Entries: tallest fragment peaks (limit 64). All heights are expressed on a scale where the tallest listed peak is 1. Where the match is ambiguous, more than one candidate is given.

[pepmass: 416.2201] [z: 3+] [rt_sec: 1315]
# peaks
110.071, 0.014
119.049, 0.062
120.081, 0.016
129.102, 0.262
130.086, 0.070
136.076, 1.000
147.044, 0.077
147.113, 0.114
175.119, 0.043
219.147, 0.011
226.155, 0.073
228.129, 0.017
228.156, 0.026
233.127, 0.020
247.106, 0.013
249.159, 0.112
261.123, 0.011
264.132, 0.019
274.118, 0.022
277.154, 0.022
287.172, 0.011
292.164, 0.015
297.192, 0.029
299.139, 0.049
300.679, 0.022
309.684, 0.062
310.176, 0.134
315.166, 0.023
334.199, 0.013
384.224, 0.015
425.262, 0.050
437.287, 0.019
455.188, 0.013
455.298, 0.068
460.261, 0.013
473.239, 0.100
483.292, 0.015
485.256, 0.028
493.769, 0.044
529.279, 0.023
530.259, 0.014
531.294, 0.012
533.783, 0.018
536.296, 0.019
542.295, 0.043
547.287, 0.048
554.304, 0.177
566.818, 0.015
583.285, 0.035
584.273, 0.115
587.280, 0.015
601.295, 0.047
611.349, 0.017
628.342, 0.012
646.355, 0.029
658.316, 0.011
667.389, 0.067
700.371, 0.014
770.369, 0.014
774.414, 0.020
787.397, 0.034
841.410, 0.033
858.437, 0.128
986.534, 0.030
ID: YPKASVQYYK 0.99
Chemical formula: C60H87N13O16 | Calculated monoisotopic mass: 1245.6394 Da | Intensity explained: 71% | Precursor neutral mass: 1245.638 Da
Ion assignments: 136.076 imm Y | 129.102 y1-H2O | 310.176 y2 | 858.437 y7 | 584.273 y4-NH3 | 147.113 y1 | 473.239 y3 | 226.155 internal PK | 130.086 y1-NH3 | 547.287 b5 | 601.295 y4 | 493.769 y8(2+) | 542.295 y9(2+) | 583.285 y4-H2O | 787.397 y6 | 841.410 y7-NH3 | 986.534 y8 | 297.192 internal PKA | 646.355 b6 | 485.256 y8-NH3(2+) | 315.166 b6-NH3(2+) | 529.279 b5-H2O | 774.414 b7 | 233.127 a2 | 533.783 y9-NH3(2+) | 611.349 internal PKASVQ | 384.224 internal PKAS | 483.292 internal PKASV | 292.164 y2-H2O | 700.371 y5 | 770.369 y6-NH3 | 530.259 b5-NH3 | 460.261 b4 | 628.342 b6-H2O | 261.123 b2 | 287.172 internal KAS

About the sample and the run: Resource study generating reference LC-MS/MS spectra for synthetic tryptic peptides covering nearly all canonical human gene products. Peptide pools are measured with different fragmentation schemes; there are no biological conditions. Recorded for this sample: run type: standard. Fragmentation mode: HCD. Origin: chemical peptide synthesis.